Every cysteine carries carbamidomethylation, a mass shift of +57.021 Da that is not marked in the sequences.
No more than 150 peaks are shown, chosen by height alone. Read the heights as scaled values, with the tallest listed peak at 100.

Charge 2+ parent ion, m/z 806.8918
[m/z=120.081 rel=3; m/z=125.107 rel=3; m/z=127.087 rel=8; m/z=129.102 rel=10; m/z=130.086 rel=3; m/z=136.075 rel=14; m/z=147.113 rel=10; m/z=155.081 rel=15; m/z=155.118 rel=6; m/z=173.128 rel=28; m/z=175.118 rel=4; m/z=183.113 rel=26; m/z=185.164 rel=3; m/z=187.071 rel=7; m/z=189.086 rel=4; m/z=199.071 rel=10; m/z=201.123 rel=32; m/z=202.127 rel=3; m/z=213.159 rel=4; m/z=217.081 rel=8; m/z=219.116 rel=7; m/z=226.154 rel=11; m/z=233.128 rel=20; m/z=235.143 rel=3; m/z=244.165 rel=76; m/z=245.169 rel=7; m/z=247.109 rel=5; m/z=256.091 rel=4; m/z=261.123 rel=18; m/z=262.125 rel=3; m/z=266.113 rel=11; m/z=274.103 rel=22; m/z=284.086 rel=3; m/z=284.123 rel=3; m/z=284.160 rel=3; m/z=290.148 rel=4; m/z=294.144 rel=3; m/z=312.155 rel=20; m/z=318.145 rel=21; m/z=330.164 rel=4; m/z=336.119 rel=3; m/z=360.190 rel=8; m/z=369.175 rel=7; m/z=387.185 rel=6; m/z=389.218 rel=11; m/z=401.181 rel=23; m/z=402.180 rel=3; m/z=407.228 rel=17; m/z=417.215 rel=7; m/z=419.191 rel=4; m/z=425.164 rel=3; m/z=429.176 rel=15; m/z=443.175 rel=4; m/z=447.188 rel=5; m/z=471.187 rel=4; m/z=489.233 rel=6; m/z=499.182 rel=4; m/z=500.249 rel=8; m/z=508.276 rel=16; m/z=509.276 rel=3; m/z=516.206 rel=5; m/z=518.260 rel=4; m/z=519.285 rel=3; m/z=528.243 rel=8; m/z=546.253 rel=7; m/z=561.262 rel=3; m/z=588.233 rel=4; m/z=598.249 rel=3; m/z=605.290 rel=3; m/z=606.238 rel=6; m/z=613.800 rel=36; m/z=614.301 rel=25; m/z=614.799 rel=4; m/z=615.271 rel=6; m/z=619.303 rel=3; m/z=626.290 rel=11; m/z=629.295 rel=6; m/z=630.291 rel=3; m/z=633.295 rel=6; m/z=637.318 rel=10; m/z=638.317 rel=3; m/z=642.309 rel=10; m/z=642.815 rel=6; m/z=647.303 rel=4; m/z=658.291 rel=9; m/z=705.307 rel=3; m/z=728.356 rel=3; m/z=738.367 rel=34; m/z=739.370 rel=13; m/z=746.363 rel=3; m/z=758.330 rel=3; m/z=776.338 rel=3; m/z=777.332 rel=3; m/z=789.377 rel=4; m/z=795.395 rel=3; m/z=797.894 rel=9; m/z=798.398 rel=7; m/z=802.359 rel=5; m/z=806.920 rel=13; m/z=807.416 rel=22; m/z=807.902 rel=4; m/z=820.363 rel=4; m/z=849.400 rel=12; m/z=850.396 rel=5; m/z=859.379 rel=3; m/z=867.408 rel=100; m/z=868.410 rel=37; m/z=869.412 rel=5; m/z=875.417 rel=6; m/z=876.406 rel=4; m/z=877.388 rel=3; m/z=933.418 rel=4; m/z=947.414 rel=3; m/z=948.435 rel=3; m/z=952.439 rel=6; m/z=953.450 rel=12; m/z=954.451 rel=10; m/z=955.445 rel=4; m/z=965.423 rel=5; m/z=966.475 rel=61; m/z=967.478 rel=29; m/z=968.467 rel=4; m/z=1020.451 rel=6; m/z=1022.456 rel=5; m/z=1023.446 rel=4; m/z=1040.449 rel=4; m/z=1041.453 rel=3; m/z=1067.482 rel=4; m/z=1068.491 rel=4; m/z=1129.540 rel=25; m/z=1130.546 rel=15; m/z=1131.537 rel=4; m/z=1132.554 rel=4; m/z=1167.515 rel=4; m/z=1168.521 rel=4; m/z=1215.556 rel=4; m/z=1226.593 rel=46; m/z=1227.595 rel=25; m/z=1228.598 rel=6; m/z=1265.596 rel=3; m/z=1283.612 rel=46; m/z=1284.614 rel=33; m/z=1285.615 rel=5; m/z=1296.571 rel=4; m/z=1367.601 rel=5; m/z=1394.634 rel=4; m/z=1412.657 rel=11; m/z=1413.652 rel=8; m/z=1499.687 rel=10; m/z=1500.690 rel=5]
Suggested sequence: LSEGPYVETETYPK
Posterior probability: 0.99
Mods: none
Molecular formula: C73H109N15O26
Calculated monoisotopic mass: 1611.7668 Da
Mass error: +1.4 ppm
Share of listed intensity explained: 74%
Bond coverage: 13 of 13
Measured neutral mass: 1611.769 Da
Peak labels: 867.408 [y7], 244.165 [y2], 966.475 [y8], 1226.593 [y10], 1283.612 [y11], 868.410 [y7 iso1], 613.800 [y10^2], 738.367 [y6], 1284.614 [y11 iso1], 201.123 [b2], 967.478 [y8 iso1], 173.128 [a2], 183.113 [b2-H2O], 1129.540 [y9], 1227.595 [y10 iso1], 614.301 [y10^2 iso1], 274.103 [internal SEG], 318.145 [internal GPY], 312.155 [b3-H2O], 233.128 [internal PY-CO], 261.123 [internal PY], 407.228 [y3], 508.276 [y4], 155.081 [internal GP], 1130.546 [y9 iso1], 136.075 [immonium Y], 739.370 [y6 iso1], 849.400 [y7-H2O], 1412.657 [y12], 226.154 [y2-H2O], 389.218 [y3-H2O], 266.113 [internal EGP-H2O], 147.113 [y1], 637.318 [y5], 642.309 [y11^2], 129.102 [y1-H2O], 199.071 [internal SE-H2O], 1499.687 [y13], 127.087 [internal GP-CO], 1413.652 [y12 iso1], 217.081 [internal SE], 360.190 [internal PYV], 187.071 [internal EG], 245.169 [y2 iso1], 369.175 [b4-H2O], 417.215 [internal GPYV], 387.185 [b4], 875.417 [b8], 489.233 [internal PYVE], 642.815 [y11^2 iso1], 629.295 [b6-H2O], 1228.598 [y10 iso2], 1500.690 [y13 iso1], 1285.615 [y11 iso2], 850.396 [y7-H2O iso1], 869.412 [y7 iso2], 614.799 [y10^2 iso2], 256.091 [internal SEG-H2O], 189.086 [internal SE-CO], 1394.634 [y12-H2O], 647.303 [b6], 330.164 [b3], 509.276 [y4 iso1], 619.303 [y5-H2O], 130.086 [y1-NH3], 605.290 [y10-NH3^2], 728.356 [b7-H2O], 638.317 [y5 iso1], 262.125 [internal PY iso1], 746.363 [b7], 1265.596 [y11-H2O], 202.127 [b2 iso1], 284.123 [internal EGP]
Probable second peptide in the scan: M(ox)VAEFSGVTDADAER, charge 2, m/z 807.36; its peaks: 175.118 [y1], 247.109 [b2], 447.188 [b4], 561.262 [y5], 777.332 [y7], 876.406 [y8], 1020.451 [y10], 1296.571 [y12], 1367.601 [y13]

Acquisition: Protein cleavage by trypsin. Precursors were fragmented using HCD.